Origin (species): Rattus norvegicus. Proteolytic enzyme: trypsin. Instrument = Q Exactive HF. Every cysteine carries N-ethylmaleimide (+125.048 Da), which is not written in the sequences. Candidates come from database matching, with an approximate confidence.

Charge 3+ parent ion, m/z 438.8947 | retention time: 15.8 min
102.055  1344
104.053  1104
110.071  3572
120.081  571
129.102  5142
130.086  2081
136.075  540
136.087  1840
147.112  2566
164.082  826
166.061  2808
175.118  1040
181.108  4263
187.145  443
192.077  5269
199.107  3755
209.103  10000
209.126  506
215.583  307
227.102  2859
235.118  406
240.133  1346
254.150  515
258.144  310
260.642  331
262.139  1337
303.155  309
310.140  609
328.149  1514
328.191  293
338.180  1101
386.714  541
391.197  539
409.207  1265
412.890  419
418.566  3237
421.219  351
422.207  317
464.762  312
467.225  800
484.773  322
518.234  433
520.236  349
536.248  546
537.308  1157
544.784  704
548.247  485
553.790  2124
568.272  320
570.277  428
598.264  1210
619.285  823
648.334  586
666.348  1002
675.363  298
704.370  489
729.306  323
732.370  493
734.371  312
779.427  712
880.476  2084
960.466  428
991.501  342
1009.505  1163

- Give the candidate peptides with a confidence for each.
  * AHPETLEKFDK (99%)

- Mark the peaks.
  147.112  y1
262.139  y2
409.207  y3
537.308  y4
666.348  y5
779.427  y6
880.476  y7
1009.505  y8
553.790  y9^2
209.103  b2
536.248  b5
129.102  y1-H2O
130.086  y1-NH3
391.197  y3-H2O
260.642  y4-NH3^2
648.334  y5-H2O
991.501  y8-H2O
544.784  y9-H2O^2
518.234  b5-H2O
181.108  a2
199.107  int PE-CO
227.102  int PE
235.118  int HP
240.133  int EK-H2O
258.144  int EK
310.140  int PET-H2O
328.149  int PET
520.236  int EKFD
570.277  int PETLE
102.055  imm E
110.071  imm H
120.081  imm F

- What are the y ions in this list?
  y1, y2, y3, y4, y5, y6, y7, y8 and y9.

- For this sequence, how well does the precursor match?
  The calculated m/z is 438.8945, so the error is +0.5 ppm.

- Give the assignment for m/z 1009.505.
  The peak at m/z 1009.505 belongs to y8, i.e. the last 8 residues (ETLEKFDK), charge 1+.